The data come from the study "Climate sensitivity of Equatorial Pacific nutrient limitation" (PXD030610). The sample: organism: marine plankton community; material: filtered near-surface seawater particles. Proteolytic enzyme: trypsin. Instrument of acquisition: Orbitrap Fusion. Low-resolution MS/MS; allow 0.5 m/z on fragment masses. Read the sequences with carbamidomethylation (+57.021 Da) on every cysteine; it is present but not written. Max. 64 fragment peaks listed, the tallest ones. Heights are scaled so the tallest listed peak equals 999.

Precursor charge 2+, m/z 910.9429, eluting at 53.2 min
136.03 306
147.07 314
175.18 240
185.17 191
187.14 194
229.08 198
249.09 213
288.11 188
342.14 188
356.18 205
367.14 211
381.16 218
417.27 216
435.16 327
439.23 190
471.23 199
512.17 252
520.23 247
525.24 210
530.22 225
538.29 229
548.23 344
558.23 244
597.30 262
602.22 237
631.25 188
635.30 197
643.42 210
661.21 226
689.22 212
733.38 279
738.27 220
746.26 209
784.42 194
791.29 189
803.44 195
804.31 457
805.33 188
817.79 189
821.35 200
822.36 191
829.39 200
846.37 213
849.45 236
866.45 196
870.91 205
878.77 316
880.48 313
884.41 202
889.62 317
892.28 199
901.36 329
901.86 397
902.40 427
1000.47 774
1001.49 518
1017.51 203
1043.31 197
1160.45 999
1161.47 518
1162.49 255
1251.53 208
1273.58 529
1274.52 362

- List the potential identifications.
  M(ox)TGELICPVAIEQGMR
Match confidence: very strong
Other possibilities: -

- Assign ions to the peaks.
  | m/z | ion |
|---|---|
| 175.18 | y1 |
| 733.38 | y6 |
| 804.31 | y7 |
| 1000.47 | y9 |
| 1160.45 | y10 |
| 1273.58 | y11 |
| 249.09 | b2 |
| 435.16 | b4 |
| 548.23 | b5 |
| 661.21 | b6 |
| 821.35 | b7 |
| 1017.51 | b9 |
| 602.22 | y5-H2O |
| 530.22 | b5-H2O |
| 520.23 | a5 |
| 288.11 | b3-H2O or y2-H2O |
| 902.40 | prec-H2O++ |
| 805.33 | y7 iso1 |
| 1001.49 | y9 iso1 |
| 1161.47 | y10 iso1 |
| 1274.52 | y11 iso1 |

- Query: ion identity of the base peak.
  The peak at m/z 1160.45 belongs to y10, i.e. the last 10 residues (CPVAIEQGMR), charge 1+.

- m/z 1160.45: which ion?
  m/z 1160.45 = y10; the last 10 residues (CPVAIEQGMR), charge 1+.

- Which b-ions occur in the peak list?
  b2, b4, b5, b6, b7 and b9.

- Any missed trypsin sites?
  No missed sites.